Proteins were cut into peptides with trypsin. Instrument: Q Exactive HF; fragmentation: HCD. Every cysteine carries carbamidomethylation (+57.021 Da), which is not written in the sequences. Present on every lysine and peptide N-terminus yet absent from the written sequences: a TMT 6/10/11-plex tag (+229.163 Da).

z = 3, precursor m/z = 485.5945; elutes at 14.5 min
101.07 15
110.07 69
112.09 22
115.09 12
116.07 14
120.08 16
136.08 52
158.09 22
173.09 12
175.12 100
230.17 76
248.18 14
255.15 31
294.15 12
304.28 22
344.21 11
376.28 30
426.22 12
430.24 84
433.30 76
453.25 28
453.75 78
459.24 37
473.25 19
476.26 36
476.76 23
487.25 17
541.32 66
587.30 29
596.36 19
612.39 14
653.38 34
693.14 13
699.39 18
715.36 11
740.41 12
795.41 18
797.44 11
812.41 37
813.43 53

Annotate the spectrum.
376.28 y(1), 433.30 y(2), 596.36 y(3), 653.38 y(4), 740.41 y(5), 344.21 b(2), 459.24 b(3), 587.30 b(4), 715.36 b(5), 101.07 Q immonium, 136.08 Y immonium, 230.17 whole tag

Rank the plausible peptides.
* GGDQQSGYGK, 99%

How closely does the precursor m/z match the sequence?
The mass error is +3.4 ppm, as the calculated m/z is 485.5928.

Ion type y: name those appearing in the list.
y1, y2, y3, y4 and y5.

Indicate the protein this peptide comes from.
Isoform 3 of Heterogeneous nuclear ribonucleoprotein D0 (Hnrnpd, Q9JJ54-3), residues 281 to 290.

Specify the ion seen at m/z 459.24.
mz=459.24; ion=b(3); description=the first 3 residues (GGD), charge 1+